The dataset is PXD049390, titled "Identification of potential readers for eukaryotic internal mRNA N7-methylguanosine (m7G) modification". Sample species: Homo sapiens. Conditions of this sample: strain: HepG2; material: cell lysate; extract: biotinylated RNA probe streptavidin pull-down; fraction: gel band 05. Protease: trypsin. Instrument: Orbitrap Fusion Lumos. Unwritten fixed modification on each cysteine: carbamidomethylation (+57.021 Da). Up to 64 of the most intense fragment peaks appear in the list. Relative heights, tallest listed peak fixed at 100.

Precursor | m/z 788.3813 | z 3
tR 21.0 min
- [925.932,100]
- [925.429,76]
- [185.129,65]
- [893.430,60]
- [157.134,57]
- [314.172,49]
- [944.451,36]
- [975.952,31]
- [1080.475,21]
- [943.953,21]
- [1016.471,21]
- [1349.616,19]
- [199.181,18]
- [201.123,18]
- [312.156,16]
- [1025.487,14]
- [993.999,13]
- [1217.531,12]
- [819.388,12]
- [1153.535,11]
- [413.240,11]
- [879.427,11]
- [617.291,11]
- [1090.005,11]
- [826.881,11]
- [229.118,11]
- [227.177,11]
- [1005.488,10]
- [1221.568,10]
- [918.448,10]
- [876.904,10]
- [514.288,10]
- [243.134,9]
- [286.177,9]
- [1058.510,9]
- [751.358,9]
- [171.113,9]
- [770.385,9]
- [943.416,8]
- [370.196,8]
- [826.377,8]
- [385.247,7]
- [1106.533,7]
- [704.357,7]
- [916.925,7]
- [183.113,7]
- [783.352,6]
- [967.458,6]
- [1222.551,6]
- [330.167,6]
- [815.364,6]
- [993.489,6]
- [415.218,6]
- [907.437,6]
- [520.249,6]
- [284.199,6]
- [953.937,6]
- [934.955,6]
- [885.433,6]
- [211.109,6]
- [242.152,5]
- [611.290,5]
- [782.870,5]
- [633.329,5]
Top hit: ALEVTPTSSFLHHQM[+15.9949]GLCYR
How sure: 99%
Close rivals: none in contention
PTMs: oxidation on M15
Bond coverage: 10 of 19
From protein: Interferon-induced protein with tetratricopeptide repeats 5 (IFIT5, Q13325)
Organism: Homo sapiens
Precursor neutral mass: 2362.122 Da
Stretches of unproven order: A1-L2, S9-L11, Q14-R20
Fragment ions:
* 943.42 = y7
* 1080.48 = y8
* 1217.53 = y9
* 782.87 = y12 2+
* 826.38 = y13 2+
* 876.90 = y14 2+
* 925.43 = y15 2+
* 975.95 = y16 2+
* 1025.49 = y17 2+
* 1090.01 = y18 2+
* 185.13 = b2
* 314.17 = b3
* 413.24 = b4
* 514.29 = b5
* 751.36 = y6-CH4SO
* 1016.47 = y8-CH4SO
* 1153.54 = y9-CH4SO
* 893.43 = y15-CH4SO 2+
* 916.93 = y15-NH3 2+
* 943.95 = y16-CH4SO 2+
* 993.49 = y17-CH4SO 2+
* 633.33 = b12-H2O 2+
* 157.13 = a2
* 286.18 = a3
* 385.25 = a4
* 171.11 = int(GL)
* 183.11 = int(VT-H2O)
* 201.12 = int(VT)
* 211.11 = int(EV-H2O)
* 229.12 = int(EV)
* 243.13 = int(LE)
* 312.16 = int(EVT-H2O)
* 330.17 = int(EVT)
* 826.88 = y13 2+ isotope
* 925.93 = y15 2+ isotope
* 944.45 = y16-CH4SO 2+ isotope
* 994.00 = y17-CH4SO 2+ isotope